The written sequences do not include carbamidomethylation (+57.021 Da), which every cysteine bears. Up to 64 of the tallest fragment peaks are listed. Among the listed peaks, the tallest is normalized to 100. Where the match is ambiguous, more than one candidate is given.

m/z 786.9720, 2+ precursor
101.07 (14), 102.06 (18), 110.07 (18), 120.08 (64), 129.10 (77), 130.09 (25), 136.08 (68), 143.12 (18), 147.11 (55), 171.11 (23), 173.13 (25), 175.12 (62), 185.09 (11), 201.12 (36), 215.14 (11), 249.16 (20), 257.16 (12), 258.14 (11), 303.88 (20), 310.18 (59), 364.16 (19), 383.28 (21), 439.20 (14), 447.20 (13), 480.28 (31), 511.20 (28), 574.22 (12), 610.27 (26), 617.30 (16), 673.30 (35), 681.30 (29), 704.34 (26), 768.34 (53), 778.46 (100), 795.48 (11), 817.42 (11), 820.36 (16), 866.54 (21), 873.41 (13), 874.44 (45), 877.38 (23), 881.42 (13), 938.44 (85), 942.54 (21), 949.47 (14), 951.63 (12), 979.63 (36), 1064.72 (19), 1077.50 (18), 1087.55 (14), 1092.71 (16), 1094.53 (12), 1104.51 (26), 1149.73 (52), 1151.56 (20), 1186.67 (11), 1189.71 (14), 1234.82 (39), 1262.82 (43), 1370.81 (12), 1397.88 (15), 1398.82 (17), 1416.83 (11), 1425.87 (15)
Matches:
1. RILQAVNFPFLVR: 99%
Calculated mass: 1571.9300 Da
Matched intensity: 20%
Backbone bonds with an ion: 6 of 12
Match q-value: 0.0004
Protein: cAMP-dependent protein kinase catalytic subunit beta (PRKACB, P22694)
Position in protein: 94-106
Protein's organism: Homo sapiens
Neutral mass: 1571.929 Da
Residues whose order the peaks leave open: Q4-N7, P9-F10, L11-V12
Ion assignments: imm Q at 101.07, imm F at 120.08, y1 at 175.12, y2-NH3 at 257.16, b3 at 383.28, y6 at 778.46, b7 at 795.48, b8 at 942.54, b10 at 1186.67, b12 at 1398.82, y12 at 1416.83

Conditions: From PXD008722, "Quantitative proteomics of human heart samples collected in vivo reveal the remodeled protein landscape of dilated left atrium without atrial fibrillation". Biological source: Homo sapiens. Experimental condition: material: right atrium biopsy; clinical group: mitral valve regurgitation; fraction: 8. The peptides result from digestion with trypsin. Recorded with HCD fragmentation (instrument: Q Exactive).